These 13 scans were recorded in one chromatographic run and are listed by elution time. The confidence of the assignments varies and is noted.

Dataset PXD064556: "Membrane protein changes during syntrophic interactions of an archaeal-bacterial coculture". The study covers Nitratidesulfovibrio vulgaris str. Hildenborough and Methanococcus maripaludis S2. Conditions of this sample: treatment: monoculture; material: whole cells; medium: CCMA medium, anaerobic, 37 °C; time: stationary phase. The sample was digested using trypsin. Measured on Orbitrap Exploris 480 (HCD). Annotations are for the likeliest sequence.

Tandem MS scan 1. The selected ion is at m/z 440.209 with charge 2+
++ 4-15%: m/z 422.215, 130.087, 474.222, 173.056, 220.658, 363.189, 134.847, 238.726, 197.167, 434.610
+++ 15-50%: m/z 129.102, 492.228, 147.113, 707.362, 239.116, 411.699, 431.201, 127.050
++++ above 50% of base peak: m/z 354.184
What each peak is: {"129.102": "y1-H2O+", "130.087": "y1-NH3+", "147.113": "y1+", "173.056": "b2+", "354.184": "y6++", "363.189": "y3+", "411.699": "y7++", "431.201": "precursor-H2O++", "474.222": "y4-H2O+", "492.228": "y4+", "707.362": "y6+"}
Candidates, best first:
  GDSKESEK - 90%
Chemical formula: C34H58N10O17
Intensity explained: 76%
Protein's organism: Methanococcus maripaludis
Neutral mass: 878.403 Da

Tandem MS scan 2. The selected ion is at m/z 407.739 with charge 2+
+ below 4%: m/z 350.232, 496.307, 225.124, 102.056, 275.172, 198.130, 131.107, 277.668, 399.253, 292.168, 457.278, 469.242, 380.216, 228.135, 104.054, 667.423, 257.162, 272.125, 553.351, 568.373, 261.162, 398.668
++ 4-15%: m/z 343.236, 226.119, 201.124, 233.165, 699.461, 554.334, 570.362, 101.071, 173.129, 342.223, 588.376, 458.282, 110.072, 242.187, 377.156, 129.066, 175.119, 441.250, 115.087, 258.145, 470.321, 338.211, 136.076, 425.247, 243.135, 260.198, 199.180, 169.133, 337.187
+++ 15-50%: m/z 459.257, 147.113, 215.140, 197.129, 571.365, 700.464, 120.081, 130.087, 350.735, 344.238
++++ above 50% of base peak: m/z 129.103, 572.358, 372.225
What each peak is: {"101.071": "immonium Q", "102.056": "a1+", "129.103": "y1-H2O+", "130.087": "y1-NH3+", "147.113": "y1+", "215.140": "a2+", "225.124": "b2-H2O+", "243.135": "b2+", "257.162": "y2-H2O+", "258.145": "y2-NH3+", "275.172": "y2+", "277.668": "y5-H2O++", "338.211": "b3-H2O+", "372.225": "y3+", "441.250": "y4-H2O+", "459.257": "y4+", "554.334": "y5-H2O+"}
Candidates, best first:
  EILSPQK - 90%
Chemical formula: C36H63N9O12
Intensity explained: 45%
Protein's organism: Methanococcus maripaludis
Neutral mass: 813.463 Da

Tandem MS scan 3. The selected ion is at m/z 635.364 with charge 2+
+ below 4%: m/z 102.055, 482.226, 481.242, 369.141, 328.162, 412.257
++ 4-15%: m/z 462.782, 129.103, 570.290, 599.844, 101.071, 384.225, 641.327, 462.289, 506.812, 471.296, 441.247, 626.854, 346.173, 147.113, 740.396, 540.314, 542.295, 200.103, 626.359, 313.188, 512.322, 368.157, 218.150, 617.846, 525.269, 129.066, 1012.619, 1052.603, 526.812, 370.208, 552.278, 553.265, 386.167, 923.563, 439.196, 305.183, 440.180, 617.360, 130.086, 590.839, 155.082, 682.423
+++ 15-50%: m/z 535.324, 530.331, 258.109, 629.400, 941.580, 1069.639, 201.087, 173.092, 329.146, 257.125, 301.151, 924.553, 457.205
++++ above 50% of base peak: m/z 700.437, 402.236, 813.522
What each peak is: {"102.055": "immonium E", "129.103": "y1-H2O+", "130.086": "y1-NH3+", "147.113": "y1+", "173.092": "a2+", "201.087": "b2+", "305.183": "y3+", "370.208": "int PGSK", "384.225": "y4-H2O+", "402.236": "y4+", "512.322": "y5-H2O+", "525.269": "b5+", "526.812": "y10-NH3++", "530.331": "y5+", "535.324": "y10++", "590.839": "y11-H2O++", "599.844": "y11++", "626.359": "precursor-H2O++", "626.854": "precursor-NH3++", "740.396": "b7+", "1052.603": "y10-NH3+", "1069.639": "y10+"}
Candidates, best first:
  AEK(ac)PGSKKPTGK - 70%
Neutral mass: 1268.713 Da

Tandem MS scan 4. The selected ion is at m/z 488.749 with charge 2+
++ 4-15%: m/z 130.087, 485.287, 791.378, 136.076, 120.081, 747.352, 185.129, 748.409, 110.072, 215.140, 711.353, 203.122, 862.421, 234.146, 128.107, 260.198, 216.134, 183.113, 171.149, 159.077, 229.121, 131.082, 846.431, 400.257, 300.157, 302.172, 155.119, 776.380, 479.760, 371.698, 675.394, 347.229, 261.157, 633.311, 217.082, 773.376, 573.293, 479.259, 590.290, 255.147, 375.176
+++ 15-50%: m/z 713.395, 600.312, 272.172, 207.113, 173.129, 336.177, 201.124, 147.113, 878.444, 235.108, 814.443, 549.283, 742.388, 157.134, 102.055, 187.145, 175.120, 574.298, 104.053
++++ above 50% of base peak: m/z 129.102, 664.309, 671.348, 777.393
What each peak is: {"102.055": "immonium E", "120.081": "immonium F", "175.120": "y1+", "207.113": "a2+", "235.108": "b2+", "336.177": "y6++", "371.698": "y7++", "574.298": "y5+", "671.348": "y6+", "742.388": "y7+"}
Candidates, best first:
  SFAPGENVR - 70%
Neutral mass: 975.483 Da

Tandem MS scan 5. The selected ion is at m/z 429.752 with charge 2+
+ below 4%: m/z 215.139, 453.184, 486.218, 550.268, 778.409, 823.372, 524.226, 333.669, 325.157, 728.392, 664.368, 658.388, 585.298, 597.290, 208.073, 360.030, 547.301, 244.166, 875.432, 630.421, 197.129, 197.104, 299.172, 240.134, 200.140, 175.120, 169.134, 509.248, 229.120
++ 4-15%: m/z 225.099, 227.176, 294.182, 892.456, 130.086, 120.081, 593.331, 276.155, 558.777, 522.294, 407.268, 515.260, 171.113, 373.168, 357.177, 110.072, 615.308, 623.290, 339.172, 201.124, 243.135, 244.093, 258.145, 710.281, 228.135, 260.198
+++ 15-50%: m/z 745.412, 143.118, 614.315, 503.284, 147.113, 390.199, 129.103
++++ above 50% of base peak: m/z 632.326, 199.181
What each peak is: {"129.103": "y1-H2O+", "130.086": "y1-NH3+", "147.113": "y1+", "199.181": "a2+", "200.140": "int LN-CO", "215.139": "int IE-CO", "227.176": "b2+", "228.135": "int LN", "243.135": "int IE", "244.093": "int NE", "258.145": "y2-H2O+", "276.155": "y2+", "357.177": "int ELN", "390.199": "y3+", "486.218": "int ELNE", "503.284": "y4+", "614.315": "y5-H2O+", "632.326": "y5+", "745.412": "y6+"}
Candidates, best first:
  LIELNEK - 95%
Chemical formula: C38H67N9O13
Intensity explained: 63%
Protein's organism: Methanococcus maripaludis
Neutral mass: 857.489 Da
Probably co-isolated: AVSHNNAADLFK [z=3] - b2+ 171.113, y2+ 294.182, y3+ 407.268, b5+ 509.248, y4+ 522.294, y5+ 593.331, b6+ 623.290, y6+ 664.368, y7+ 778.409, y8+ 892.456

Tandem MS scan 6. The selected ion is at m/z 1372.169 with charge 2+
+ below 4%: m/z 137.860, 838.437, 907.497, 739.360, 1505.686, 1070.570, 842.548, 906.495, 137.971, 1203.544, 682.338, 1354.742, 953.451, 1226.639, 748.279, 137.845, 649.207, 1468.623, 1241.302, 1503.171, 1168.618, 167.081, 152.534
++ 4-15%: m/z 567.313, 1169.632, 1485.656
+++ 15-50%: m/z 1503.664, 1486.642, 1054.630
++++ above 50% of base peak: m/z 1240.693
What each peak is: none
Candidates, best first: none found
Neutral mass: 2742.323 Da

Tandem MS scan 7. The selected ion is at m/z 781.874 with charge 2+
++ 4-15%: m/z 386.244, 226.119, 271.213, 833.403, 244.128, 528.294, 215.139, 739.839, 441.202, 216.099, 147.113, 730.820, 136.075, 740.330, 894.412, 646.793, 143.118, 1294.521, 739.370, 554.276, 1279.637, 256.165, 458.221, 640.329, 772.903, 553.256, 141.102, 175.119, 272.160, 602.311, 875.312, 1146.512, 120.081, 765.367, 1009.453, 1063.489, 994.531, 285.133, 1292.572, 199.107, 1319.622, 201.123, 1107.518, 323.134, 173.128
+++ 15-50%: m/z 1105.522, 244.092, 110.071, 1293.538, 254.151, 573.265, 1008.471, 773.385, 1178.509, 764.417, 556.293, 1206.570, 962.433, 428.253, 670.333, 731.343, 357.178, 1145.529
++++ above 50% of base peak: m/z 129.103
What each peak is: {"129.103": "y1-H2O+", "147.113": "y1+", "216.099": "a2+", "244.092": "b2+", "357.178": "b3+", "441.202": "b4-NH3+", "458.221": "b4+", "553.256": "y10++", "1008.471": "y9+", "1105.522": "y10+", "1206.570": "y11+"}
Candidates, best first:
  NEITPSNEAMELSK - 90%
Chemical formula: C64H107N17O26S
Intensity explained: 30%
Protein's organism: Methanococcus maripaludis
Neutral mass: 1561.733 Da

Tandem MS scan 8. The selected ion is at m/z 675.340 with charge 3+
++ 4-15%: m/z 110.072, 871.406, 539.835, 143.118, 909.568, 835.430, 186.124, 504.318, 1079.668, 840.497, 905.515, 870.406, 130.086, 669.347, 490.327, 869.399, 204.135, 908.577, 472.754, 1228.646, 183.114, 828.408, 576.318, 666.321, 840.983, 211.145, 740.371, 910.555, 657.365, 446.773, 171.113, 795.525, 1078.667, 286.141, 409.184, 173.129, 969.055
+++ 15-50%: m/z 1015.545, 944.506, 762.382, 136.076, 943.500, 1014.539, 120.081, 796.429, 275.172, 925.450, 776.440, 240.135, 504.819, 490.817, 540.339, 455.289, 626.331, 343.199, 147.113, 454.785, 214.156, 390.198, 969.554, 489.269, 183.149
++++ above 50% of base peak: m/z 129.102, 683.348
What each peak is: {"129.102": "y1-H2O+", "130.086": "y1-NH3+", "136.076": "immonium Y", "147.113": "y1+", "576.318": "y5+", "762.382": "y7+", "828.408": "b8+", "925.450": "y8+"}
Candidates, best first:
  ELIKDDGGLSAYGEAQVMK - 90%
Chemical formula: C87H142N22O31S
Intensity explained: 21%
Protein's organism: Methanococcus maripaludis
Neutral mass: 2022.998 Da

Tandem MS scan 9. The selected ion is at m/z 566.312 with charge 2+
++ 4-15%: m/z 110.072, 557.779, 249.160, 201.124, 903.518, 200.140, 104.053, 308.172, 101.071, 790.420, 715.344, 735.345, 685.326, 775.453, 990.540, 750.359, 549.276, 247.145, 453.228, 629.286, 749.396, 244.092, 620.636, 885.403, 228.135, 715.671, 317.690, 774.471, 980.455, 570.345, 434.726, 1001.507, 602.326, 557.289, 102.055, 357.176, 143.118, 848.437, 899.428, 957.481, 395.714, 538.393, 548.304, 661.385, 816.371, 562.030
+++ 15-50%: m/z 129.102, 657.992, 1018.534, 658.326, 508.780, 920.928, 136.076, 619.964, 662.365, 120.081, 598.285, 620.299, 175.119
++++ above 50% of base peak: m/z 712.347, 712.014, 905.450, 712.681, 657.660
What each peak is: none
Candidates, best first: none found
Neutral mass: 1130.609 Da
Part of the spectrum fits: NLELINSLSK [z=2] - b2+ 228.135, b3+ 357.176, y5+ 548.304, y6+ 661.385, y7+ 774.471, y8+ 903.518

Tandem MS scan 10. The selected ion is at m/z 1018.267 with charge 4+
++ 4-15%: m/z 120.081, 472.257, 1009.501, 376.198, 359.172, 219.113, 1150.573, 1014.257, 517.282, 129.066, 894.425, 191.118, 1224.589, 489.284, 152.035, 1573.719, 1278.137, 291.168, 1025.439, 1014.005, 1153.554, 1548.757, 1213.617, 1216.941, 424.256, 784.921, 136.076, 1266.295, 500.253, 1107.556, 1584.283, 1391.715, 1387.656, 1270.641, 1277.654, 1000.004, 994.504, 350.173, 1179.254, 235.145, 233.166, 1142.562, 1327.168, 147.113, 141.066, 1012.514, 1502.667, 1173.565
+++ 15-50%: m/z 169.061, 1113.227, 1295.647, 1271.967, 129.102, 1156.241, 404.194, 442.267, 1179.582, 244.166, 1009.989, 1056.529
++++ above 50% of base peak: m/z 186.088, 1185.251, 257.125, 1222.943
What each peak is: none
Candidates, best first: not identified
Neutral mass: 4069.039 Da

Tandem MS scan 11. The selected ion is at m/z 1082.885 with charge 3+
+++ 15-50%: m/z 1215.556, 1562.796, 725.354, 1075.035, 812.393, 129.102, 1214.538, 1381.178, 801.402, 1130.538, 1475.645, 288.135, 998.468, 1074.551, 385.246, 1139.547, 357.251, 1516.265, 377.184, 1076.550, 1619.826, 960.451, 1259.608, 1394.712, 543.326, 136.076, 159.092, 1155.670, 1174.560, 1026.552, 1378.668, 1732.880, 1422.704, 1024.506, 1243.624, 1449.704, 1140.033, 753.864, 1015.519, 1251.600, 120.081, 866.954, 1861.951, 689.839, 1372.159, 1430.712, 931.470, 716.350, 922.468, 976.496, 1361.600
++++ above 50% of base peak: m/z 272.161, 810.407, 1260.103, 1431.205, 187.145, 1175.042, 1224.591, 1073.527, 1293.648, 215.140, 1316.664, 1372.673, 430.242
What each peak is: {"120.081": "immonium F", "129.102": "y1-H2O+", "136.076": "immonium Y", "187.145": "a2+", "215.140": "b2+", "272.161": "b3+", "357.251": "a4+", "385.246": "b4+", "812.393": "y6+", "998.468": "y8+", "1214.538": "y10+", "1361.600": "y11+", "1422.704": "y25-H2O++", "1475.645": "y12+"}
Candidates, best first:
  TLGISQLAVAINKM(ox)DTVNFSEADYNEMKK - 90%
Chemical formula: C140H228N36O48S2
Intensity explained: 24%
Protein's organism: Methanococcus maripaludis
Neutral mass: 3245.633 Da

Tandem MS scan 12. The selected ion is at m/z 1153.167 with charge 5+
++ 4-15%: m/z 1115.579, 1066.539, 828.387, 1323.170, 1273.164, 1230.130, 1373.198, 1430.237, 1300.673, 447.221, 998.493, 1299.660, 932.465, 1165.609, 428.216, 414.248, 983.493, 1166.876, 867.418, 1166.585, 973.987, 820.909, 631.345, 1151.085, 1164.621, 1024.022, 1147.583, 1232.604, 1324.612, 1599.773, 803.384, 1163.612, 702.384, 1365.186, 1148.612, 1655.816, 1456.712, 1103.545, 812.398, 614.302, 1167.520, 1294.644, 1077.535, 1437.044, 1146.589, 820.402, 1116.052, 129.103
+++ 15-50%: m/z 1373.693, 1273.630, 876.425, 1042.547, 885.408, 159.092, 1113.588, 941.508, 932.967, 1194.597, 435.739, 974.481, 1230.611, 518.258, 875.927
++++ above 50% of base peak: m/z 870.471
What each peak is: none
Candidates, best first: unidentified
Neutral mass: 5760.799 Da

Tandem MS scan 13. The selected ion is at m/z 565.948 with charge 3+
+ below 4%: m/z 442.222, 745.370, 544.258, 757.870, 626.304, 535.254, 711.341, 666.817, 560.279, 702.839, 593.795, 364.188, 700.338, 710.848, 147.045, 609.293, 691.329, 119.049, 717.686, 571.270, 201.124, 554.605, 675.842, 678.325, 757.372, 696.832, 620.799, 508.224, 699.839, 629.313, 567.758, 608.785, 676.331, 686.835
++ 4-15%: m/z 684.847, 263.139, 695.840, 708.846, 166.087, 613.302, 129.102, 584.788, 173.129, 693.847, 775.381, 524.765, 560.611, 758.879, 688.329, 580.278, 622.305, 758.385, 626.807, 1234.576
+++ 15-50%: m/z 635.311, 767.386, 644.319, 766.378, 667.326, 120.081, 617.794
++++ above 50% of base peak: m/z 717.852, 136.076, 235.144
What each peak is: none
Candidates, best first: unknown
Neutral mass: 1694.822 Da